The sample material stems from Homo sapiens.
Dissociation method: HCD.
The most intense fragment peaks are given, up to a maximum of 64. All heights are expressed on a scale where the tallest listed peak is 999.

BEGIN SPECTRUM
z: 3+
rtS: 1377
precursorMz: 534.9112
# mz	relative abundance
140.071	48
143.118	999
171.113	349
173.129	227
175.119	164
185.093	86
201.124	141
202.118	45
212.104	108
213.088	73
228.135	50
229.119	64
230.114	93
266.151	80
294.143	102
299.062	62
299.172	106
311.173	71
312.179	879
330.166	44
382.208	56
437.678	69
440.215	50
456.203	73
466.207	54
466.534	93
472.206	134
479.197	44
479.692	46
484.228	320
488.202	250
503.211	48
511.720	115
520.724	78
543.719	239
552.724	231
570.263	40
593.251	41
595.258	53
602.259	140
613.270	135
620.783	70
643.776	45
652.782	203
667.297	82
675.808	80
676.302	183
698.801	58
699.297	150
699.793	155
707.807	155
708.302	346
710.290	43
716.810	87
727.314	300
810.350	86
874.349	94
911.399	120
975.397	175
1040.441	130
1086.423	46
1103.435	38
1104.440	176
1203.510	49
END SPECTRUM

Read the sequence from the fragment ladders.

A neutral mass of 1601.712 Da follows from the precursor at m/z 534.9112 with charge 3+.

y series, read from the C-terminus, starting from water plus a proton (19.018):
y1 175.119: +156.101 = R
y2 312.179: +137.060 = H
y4 484.228: +172.049 = maybe D + G; order not shown
y5 613.270: +129.042 = E
y6 727.314: +114.044 = N
y7 874.349: +147.035 = M(+15.99)
y8 975.397: +101.048 = T
y9 1104.440: +129.043 = E
y10 1203.510: +99.070 = V
Difference between MH+ and the last y ion: 399.21 = residues not identified by this step

The b series goes from the N-terminus, and its starting value is a proton (1.007):
b2 171.113: +170.106 = maybe A + V, or G + L/I; order not shown
b3 299.172: +128.059 = Q

Across the two ladders, b 299.172 to the complement of y 1203.510: 101.04 = T

Reading, N- to C-terminus: (170.106 Da)QTVETM[Oxidation]NE(172.049 Da)HR (unresolved stretches are given as masses).

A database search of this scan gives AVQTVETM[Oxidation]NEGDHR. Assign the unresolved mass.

The gap of 170.106 is AV, calculated 170.106.
The gap of 172.049 is GD, calculated 172.048.
Calculated mass 1601.710 Da; observed 1601.712 Da.

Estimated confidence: secure, 99%
Peak labels:
ion	m/z
a2	143.118
b2	171.113
int TV-CO	173.129
y1	175.119
int TV	201.124
int QT-CO	202.118
int QT-H2O	212.104
int VQ	228.135
int VE	229.119
int QT	230.114
b3	299.172
y2	312.179
int TVE	330.166
b4-H2O	382.208
y7++	437.678
y8-CH4SO++	456.203
y8-H2O++	479.197
y8-NH3++	479.692
y4	484.228
y8++	488.202
y9-CH4SO++	520.724
y9-H2O++	543.719
y9++	552.724
y10-CH4SO++	570.263
y10-H2O++	593.251
y5-H2O	595.258
y10++	602.259
y5	613.270
y11-CH4SO++	620.783
y11-H2O++	643.776
y11++	652.782
y12-H2O++	707.807
y12-NH3++	708.302
y6-NH3	710.290
y12++	716.810
y6	727.314
y7-CH4SO	810.350
y7	874.349
y8-CH4SO	911.399
y8	975.397
y9-CH4SO	1040.441
y9-H2O	1086.423
y9	1104.440
y10	1203.510